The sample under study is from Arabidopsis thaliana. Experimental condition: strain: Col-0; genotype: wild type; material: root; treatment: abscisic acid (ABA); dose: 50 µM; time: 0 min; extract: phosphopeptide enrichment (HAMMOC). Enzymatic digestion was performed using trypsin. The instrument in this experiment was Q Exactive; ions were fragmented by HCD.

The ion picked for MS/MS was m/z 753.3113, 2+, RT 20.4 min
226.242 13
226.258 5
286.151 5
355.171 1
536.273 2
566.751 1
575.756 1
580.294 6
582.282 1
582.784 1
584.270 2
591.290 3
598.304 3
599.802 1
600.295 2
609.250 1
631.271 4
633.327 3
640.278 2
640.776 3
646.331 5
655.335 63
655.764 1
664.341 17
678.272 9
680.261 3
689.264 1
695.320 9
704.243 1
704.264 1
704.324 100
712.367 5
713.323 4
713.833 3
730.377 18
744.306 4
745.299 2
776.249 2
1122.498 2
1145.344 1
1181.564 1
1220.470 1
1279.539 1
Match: RES[+79.9663]RS[+79.9663]PPPYEK, probability 0.99
Calculated mass: 1504.6113 Da; Precursor error: -2.1 ppm; Backbone bonds with an ion: 6 of 10; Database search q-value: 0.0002; Neutral mass: 1504.608 Da; Order taken from the database: R1-E2, S3-R4, P8-E10
Fragment ions:
226.242 13 unknown
226.258 5 unknown
286.151 5 b2
355.171 1 b3-H3PO4
536.273 2 y4
566.751 1 b9-H3PO4^2+
575.756 1 unknown
580.294 6 unknown
582.282 1 unknown
582.784 1 unknown
584.270 2 int(PPPYE)
591.290 3 unknown
598.304 3 unknown
599.802 1 unknown
600.295 2 unknown
609.250 1 b4
631.271 4 b10-H3PO4^2+
633.327 3 y5
640.278 2 unknown
640.776 3 unknown
646.331 5 unknown
655.335 63 unknown
655.764 1 unknown
664.341 17 unknown
678.272 9 b5-H3PO4
680.261 3 b10^2+
689.264 1 unknown
695.320 9 unknown
704.243 1 unknown
704.264 1 unknown
704.324 100 p-H3PO4^2+
712.367 5 y6-H2O
713.323 4 unknown
713.833 3 unknown
730.377 18 y6
744.306 4 p-H2O^2+
745.299 2 unknown
776.249 2 b5
1122.498 2 y9-H3PO4
1145.344 1 unknown
1181.564 1 unknown
1220.470 1 y9
1279.539 1 unknown